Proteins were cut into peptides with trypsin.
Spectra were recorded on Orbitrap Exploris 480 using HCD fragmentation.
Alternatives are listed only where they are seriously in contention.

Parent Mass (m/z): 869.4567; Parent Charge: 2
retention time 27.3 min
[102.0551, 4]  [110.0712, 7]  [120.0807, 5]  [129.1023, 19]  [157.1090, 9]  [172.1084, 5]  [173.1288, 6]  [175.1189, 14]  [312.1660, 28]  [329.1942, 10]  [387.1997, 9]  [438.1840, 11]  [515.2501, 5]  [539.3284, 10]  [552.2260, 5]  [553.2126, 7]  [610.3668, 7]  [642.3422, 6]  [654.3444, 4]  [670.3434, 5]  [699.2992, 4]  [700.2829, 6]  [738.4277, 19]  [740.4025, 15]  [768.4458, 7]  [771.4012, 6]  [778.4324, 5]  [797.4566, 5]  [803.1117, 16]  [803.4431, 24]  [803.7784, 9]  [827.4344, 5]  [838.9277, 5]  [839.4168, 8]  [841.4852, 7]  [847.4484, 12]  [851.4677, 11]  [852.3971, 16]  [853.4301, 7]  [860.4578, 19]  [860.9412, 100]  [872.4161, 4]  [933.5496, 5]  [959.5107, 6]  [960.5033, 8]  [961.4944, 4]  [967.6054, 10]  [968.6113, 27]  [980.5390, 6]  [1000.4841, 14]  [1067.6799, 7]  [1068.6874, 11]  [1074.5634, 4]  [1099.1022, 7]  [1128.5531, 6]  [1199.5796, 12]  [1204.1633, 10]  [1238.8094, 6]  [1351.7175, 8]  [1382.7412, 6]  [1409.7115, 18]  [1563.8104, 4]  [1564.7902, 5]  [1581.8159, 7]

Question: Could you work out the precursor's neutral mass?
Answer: The value is 1736.899 Da, the product of (m/z − 1.00728) and 2.

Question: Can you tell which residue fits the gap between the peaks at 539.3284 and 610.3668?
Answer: Measured gap 71.0384 versus residue mass 71.0371: a match to alanine (A).

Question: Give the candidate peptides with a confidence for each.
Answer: RTEQGWLEQAPLPGR
Reliability: confident
Could also be: nothing close

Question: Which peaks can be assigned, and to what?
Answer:
m/z 860.9412: precursor-NH3++
m/z 312.1660: y3-NH3+
m/z 738.4277: y7+
m/z 860.4578: precursor-H2O++
m/z 1409.7115: b12+
m/z 175.1189: y1+
m/z 1000.4841: b8+
m/z 1199.5796: b10+
m/z 539.3284: y5+
m/z 329.1942: y3+
m/z 387.1997: b3+
m/z 157.1090: y1-H2O+
m/z 1351.7175: y12+
m/z 853.4301: b7-H2O+
m/z 1581.8159: y14+
m/z 610.3668: y6+
m/z 1128.5531: b9+
m/z 980.5390: y9+
m/z 515.2501: b4+
m/z 1564.7902: y14-NH3+
m/z 102.0551: E immonium
m/z 1563.8104: b14+

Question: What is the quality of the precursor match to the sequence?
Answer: The deviation from the calculated m/z of 869.4552 is +1.7 ppm.